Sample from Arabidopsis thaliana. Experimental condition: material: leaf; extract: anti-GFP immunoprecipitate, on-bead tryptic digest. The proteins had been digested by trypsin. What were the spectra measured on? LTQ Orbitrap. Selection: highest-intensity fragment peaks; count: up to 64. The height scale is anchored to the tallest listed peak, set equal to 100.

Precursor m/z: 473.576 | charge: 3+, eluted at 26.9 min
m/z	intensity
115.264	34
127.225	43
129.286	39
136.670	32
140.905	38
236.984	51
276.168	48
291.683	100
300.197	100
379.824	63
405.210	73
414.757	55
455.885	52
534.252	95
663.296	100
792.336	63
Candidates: {"KKAEAVEEEETR": "90%"}
PTMs: none
Intensity explained: 38%
Backbone bonds with an ion: 5 of 11
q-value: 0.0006
Order not shown by the fragments: K1-V6, T11-R12
Labelled peaks:
mz,ion
663.296,y5
534.252,y4
405.210,y3
792.336,y6
276.168,y2